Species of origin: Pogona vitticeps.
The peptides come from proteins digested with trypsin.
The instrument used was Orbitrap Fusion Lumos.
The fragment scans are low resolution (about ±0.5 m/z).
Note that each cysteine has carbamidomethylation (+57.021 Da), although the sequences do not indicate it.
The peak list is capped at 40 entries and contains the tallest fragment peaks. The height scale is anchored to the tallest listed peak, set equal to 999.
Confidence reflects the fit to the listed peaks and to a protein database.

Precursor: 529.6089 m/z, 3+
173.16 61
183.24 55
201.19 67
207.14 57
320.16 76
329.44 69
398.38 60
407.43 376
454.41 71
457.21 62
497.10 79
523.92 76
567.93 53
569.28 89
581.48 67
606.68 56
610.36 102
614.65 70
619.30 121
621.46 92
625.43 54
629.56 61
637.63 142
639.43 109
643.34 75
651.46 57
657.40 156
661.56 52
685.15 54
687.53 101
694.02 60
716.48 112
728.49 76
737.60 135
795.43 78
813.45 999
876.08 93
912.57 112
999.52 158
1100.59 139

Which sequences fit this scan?
ISASQTSVPFDHLGK - 0.99

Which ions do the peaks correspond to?
a_2: 173.16
b_2: 201.19
y_7-H2O++: 398.38
y_7++: 407.43
y_4: 454.41
y_5: 569.28
b_7-H2O: 657.40
y_13++: 694.02
y_6: 716.48
y_14-H2O++: 728.49
y_14++: 737.60
y_7-H2O: 795.43
y_7: 813.45
y_8: 912.57
y_9: 999.52
y_10: 1100.59

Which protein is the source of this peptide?
non-specific serine/threonine protein kinase (CSNK1E, A0A6J0T7I5), residues 402 to 416.